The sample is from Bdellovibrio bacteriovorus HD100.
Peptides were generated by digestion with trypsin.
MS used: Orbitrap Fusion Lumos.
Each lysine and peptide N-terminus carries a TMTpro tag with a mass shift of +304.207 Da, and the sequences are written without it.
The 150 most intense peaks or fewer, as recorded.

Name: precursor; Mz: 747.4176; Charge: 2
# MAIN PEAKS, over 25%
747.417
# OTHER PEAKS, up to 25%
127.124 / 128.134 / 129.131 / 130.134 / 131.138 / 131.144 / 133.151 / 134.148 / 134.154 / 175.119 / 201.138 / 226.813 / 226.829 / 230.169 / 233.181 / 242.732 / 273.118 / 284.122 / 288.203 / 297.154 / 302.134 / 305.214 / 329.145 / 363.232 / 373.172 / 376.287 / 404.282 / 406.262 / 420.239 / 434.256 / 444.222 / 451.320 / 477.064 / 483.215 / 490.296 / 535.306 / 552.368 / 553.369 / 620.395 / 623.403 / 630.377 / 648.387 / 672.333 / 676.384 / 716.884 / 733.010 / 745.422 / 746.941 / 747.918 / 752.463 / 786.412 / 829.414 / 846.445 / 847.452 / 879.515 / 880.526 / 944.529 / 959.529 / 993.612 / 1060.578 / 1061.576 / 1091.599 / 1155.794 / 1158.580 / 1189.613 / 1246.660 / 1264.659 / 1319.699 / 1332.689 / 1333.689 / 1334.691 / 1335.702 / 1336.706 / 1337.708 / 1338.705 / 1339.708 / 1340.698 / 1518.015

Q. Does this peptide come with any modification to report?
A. No.

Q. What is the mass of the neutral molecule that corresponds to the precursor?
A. 1492.821 Da. Working: subtract the proton mass 1.00728 from the m/z, then multiply by 2.

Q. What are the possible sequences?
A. ETIPQAFIDR
How sure: 99%

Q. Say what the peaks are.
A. tag reporter at 127.124; tag reporter at 128.134; tag reporter at 129.131; tag reporter at 130.134; tag reporter at 131.138; tag reporter at 131.144; tag reporter at 133.151; tag reporter at 134.148; tag reporter at 134.154; y1 at 175.119; y2-NH3 at 273.118; int(PQA) at 297.154; cleaved tag at 305.214; a1 at 406.262; b1 at 434.256; int(PQAF) at 444.222; b2 at 535.306; a3 at 620.395; b3-H2O at 630.377; b3 at 648.387; int(PQAFID) at 672.333; prec^2 at 747.417; prec^2+i at 747.918; y7-NH3 at 829.414; y7 at 846.445; y7+i at 847.452; b6 at 944.529; y8 at 959.529; y9 at 1060.578; y9+i at 1061.576; b7 at 1091.599

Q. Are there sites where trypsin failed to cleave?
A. Missed cleavages: none.

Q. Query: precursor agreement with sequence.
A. Using the theoretical m/z of 747.4178, one obtains an error of -0.3 ppm.

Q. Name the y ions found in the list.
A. y1, y7, y8 and y9.

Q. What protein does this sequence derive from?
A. HPt domain-containing protein (Bd1818, Q6MM29), residues 135 to 144.